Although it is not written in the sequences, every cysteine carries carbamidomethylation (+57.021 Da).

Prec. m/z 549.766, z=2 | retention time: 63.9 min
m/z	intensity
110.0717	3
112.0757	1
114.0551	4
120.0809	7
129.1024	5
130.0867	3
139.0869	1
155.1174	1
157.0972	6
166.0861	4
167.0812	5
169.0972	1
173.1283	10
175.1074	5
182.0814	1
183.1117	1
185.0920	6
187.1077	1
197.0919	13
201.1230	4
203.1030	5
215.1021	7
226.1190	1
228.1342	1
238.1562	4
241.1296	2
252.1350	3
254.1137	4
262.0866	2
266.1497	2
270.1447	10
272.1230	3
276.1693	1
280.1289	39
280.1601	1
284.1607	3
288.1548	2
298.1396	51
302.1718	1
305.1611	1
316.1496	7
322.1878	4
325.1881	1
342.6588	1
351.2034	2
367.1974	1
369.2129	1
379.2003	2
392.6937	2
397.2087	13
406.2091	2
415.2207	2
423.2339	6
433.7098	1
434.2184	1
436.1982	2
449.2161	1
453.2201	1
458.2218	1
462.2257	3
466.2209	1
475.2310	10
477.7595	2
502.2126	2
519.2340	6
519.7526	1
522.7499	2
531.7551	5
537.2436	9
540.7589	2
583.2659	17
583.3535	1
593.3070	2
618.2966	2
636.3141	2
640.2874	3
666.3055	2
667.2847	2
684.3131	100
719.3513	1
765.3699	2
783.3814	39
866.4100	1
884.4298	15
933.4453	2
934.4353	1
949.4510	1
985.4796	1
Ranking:
  [Acetyl]-ATTVTCTRF, near certain, 99%
Calculated mass: 1097.5175 Da
Share of listed intensity explained: 69%
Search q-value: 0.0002
Protein: Calcium/calmodulin-dependent protein kinase type II subunit beta (CAMK2B, Q13554)
Taxon: Homo sapiens
Residues whose order the peaks leave open: none
Interpreted peaks: 166.09 [y1]; 322.19 [y2]; 423.23 [y3]; 583.27 [y4]; 684.31 [y5]; 342.66 [y5^2+]; 783.38 [y6]; 884.43 [y7]; 985.48 [y8]; 114.06 [b1]; 215.10 [b2]; 316.15 [b3]; 415.22 [b4]; 933.45 [b8]; 305.16 [y2-NH3]; 406.21 [y3-NH3]; 666.31 [y5-H2O]; 667.28 [y5-NH3]; 765.37 [y6-H2O]; 866.41 [y7-H2O]; 433.71 [y7-H2O^2+]; 197.09 [b2-H2O]; 298.14 [b3-H2O]; 397.21 [b4-H2O]; 458.22 [b8-H2O^2+]; 187.11 [a2]; 288.15 [a3]; 540.76 [p-H2O^2+]; 173.13 [int. TV-CO]; 175.11 [int. TT-CO]; 183.11 [int. TV-H2O]; 185.09 [int. TT-H2O]; 201.12 [int. TV]; 203.10 [int. TT]; 262.09 [int. TC]; 284.16 [int. TTV-H2O]; 302.17 [int. TTV]; 519.23 [int. TCTR]; 120.08 [Imm-F]

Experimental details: The sample is from Homo sapiens. Sample conditions: material: prefrontal cortex, sarkosyl-insoluble filament extract; clinical group: FTLD-TDP type C; extract: sarkosyl-insoluble, chymotrypsin digest; fraction: 3. The proteins underwent chymotrypsin digestion. How were the spectra acquired? On Q Exactive Plus, using HCD.